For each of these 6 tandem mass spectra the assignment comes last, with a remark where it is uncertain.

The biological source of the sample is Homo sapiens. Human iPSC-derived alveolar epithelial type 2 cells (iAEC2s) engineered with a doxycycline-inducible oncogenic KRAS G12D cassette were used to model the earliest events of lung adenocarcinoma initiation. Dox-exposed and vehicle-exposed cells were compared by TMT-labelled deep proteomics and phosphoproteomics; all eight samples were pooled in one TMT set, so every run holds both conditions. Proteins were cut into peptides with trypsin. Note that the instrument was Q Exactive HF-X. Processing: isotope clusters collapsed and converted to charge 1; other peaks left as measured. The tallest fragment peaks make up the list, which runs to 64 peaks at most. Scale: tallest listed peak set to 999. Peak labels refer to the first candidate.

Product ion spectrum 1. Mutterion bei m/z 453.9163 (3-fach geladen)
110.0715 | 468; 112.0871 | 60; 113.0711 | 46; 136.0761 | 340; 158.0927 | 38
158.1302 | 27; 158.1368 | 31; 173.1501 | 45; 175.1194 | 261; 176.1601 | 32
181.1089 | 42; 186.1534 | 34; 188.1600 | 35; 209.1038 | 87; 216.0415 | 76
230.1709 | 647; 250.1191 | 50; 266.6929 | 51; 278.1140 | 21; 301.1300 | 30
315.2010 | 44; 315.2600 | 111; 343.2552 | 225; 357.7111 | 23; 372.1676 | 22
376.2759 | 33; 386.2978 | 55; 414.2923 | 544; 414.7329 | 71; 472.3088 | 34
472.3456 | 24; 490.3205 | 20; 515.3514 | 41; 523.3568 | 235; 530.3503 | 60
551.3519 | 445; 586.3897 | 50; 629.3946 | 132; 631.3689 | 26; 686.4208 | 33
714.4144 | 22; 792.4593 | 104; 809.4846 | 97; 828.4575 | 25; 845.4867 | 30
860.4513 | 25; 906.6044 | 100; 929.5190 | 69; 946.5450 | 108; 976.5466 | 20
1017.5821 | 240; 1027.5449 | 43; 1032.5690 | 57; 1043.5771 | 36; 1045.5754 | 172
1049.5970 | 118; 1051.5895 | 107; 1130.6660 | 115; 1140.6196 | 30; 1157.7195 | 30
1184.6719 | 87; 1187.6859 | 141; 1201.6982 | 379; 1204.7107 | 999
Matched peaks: no assignments
Peptide call: unassigned

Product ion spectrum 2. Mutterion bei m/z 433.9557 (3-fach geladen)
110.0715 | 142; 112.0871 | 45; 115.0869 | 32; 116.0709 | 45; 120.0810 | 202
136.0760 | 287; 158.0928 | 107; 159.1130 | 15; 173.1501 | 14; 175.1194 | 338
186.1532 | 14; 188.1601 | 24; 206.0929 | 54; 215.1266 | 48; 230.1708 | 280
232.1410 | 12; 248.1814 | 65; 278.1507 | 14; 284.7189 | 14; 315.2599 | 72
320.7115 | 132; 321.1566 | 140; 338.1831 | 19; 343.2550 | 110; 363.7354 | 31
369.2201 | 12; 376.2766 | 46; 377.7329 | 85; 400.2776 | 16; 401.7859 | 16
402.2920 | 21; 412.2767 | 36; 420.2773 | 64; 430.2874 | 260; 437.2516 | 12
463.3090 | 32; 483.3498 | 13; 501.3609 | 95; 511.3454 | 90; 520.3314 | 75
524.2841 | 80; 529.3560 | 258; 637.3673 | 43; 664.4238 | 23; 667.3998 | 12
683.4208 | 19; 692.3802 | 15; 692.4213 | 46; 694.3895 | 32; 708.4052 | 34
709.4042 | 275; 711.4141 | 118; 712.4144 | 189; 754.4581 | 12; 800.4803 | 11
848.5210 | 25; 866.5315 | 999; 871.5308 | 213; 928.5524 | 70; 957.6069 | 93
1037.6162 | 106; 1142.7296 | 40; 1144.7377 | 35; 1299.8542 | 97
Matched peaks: no assignments
Peptide call: unassigned

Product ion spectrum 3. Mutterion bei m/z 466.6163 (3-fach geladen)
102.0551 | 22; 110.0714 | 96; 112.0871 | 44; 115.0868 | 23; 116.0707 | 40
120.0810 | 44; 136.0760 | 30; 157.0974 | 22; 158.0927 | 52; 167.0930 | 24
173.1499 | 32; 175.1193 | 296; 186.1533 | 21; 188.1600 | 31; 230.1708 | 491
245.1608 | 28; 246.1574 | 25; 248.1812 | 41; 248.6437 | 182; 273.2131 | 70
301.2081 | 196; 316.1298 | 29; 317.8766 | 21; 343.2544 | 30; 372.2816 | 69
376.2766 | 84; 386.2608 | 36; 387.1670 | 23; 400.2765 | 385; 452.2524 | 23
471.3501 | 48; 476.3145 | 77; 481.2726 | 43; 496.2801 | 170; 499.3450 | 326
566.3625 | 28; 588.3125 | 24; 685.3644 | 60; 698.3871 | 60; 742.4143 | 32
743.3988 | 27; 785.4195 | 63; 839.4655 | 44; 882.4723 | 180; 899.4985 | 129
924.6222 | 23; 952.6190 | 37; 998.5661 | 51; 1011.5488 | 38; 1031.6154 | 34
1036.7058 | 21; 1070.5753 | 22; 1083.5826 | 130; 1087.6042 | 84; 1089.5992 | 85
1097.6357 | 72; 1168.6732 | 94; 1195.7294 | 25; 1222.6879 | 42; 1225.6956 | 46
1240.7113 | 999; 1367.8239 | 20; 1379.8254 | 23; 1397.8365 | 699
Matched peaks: no assignments
Peptide call: not identified

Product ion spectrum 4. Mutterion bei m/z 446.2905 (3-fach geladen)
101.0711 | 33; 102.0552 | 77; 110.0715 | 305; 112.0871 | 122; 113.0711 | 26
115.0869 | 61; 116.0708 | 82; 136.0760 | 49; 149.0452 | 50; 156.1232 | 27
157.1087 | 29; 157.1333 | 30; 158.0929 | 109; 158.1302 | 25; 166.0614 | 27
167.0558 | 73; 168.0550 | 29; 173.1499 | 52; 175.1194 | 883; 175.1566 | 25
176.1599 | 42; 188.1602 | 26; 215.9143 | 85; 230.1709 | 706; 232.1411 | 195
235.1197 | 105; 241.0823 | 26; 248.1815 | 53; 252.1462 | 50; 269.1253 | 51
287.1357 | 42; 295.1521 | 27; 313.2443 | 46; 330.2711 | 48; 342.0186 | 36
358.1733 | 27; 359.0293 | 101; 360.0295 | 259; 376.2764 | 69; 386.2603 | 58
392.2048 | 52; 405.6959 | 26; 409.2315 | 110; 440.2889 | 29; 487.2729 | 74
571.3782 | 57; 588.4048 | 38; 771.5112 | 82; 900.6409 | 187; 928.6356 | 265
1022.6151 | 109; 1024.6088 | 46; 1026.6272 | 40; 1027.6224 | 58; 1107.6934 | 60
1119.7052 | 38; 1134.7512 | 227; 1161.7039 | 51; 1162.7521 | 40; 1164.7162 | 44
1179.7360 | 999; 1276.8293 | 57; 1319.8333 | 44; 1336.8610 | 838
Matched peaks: no assignments
Peptide call: unidentified

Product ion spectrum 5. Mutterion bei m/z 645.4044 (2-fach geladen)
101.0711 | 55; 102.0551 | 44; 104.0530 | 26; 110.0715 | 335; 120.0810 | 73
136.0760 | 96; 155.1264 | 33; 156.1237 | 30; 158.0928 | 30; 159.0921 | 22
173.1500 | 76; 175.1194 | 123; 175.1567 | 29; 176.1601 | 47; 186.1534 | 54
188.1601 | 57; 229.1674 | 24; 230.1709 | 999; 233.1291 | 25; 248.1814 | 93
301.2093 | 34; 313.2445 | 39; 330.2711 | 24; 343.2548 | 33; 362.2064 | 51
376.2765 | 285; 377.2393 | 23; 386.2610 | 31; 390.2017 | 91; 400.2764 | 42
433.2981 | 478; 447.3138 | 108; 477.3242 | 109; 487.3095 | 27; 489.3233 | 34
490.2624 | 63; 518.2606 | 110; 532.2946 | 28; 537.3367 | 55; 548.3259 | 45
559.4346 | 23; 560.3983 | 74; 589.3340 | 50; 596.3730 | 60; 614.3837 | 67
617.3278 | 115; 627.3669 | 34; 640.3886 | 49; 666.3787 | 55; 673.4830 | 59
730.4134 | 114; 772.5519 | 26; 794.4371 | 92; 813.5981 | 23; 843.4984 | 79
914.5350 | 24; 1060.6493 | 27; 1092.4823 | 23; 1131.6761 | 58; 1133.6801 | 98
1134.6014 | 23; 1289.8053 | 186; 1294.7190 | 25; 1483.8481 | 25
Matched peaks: 101.0711 (Imm-Q), 230.1709 (tag ion), 362.2064 (a1), 376.2765 (y1), 390.2017 (b1), 447.3138 (y2), 490.2624 (a2), 518.2606 (b2), 560.3983 (y3), 589.3340 (a3), 617.3278 (b3), 673.4830 (y4), 730.4134 (b4), 772.5519 (y5), 843.4984 (b5), 914.5350 (b6), 1289.8053 (parent)
Peptide call: (tmt)-C(cam)QVLLAK(tmt) - probable, 85%
Precursor error: -0.0 ppm

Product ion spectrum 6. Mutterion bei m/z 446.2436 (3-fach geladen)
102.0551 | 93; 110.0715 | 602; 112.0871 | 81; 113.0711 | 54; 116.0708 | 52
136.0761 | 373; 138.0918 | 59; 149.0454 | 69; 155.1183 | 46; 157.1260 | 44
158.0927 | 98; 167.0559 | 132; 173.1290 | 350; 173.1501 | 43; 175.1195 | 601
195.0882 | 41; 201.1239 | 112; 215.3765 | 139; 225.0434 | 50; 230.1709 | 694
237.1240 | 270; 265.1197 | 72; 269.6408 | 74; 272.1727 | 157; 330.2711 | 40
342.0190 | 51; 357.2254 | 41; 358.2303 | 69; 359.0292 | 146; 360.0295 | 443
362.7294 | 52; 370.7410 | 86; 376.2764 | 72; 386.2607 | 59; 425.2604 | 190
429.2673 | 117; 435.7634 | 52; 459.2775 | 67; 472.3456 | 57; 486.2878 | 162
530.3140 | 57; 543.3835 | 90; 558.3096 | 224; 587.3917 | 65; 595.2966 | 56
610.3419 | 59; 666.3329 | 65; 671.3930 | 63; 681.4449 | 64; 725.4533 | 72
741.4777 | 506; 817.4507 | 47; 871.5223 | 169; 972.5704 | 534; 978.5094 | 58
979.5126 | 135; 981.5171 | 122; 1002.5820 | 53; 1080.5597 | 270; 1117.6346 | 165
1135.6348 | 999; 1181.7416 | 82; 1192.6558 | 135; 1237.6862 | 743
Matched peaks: no assignments
Peptide call: unassigned